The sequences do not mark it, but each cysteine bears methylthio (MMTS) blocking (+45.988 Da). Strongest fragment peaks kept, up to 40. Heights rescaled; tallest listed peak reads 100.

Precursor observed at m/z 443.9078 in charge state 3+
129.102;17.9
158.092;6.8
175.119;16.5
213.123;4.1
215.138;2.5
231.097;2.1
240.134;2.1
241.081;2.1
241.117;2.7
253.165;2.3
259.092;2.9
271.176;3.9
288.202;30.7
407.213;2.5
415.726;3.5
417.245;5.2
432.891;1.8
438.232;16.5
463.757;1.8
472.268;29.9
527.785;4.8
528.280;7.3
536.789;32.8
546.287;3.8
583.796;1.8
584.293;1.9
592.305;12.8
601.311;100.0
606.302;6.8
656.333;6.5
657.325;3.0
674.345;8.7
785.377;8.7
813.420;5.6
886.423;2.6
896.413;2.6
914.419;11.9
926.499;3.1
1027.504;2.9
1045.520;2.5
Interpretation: KEELRQEELR
Probability correct: 0.99
Intensity explained: 82% | Backbone bonds with an ion: 9 of 9 | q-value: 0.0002
What each peak is:
y1: 175.119
y2: 288.202
y3: 417.245
y4: 546.287
y5: 674.345
y6++: 415.726
y7++: 472.268
y8++: 536.789
y9++: 601.311
y1-NH3: 158.092
y2-NH3: 271.176
y4-H2O: 528.280
y5-H2O: 656.333
y5-NH3: 657.325
y6-NH3: 813.420
y6-NH3++: 407.213
y7-NH3: 926.499
y7-NH3++: 463.757
y8-H2O++: 527.785
y9-H2O++: 592.305
b2-H2O: 240.134
b2-NH3: 241.117
precursor-NH3+++: 438.232
int EE-CO: 231.097
int EE-H2O: 241.081
int EE: 259.092

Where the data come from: The sample under study is from Marchantia polymorpha. The protease used was trypsin. Fragmentation by HCD; spectra measured on Orbitrap Exploris 480.